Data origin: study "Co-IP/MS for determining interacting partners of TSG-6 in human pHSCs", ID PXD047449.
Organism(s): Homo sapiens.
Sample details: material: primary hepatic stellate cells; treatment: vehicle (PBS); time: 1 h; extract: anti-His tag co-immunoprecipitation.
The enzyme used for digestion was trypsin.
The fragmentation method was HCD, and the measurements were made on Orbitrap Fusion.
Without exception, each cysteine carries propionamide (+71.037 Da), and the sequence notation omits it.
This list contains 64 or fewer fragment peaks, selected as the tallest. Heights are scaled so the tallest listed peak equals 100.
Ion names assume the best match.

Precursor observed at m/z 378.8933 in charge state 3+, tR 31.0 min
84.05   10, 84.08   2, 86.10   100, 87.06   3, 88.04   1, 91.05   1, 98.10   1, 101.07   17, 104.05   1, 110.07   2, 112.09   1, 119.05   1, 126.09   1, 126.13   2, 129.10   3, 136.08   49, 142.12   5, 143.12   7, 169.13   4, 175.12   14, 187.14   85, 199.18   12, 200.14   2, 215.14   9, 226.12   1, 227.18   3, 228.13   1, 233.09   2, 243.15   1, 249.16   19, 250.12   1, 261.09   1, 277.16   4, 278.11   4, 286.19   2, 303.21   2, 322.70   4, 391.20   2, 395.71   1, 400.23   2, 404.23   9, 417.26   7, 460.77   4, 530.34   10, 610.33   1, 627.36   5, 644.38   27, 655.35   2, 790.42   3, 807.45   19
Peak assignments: y1 +R 175.12; y2 +K 303.21; y6 807.45; y6^2 404.23; y7^2 +I 460.77; b2 +TI 215.14; y2-NH3 286.19; y6-NH3 790.42; y6-NH3^2 395.71; a2 187.14; internal II-CO 199.18; internal II 227.18; Imm-E-H2O 84.05; Imm-K-NH3 84.08; Imm-L/I 86.10; Imm-R-NH3 112.09
Best candidate: TIIFVET(+27.99)KR
Match probability: 60%
Other candidates: none
Precursor neutral mass: 1133.658 Da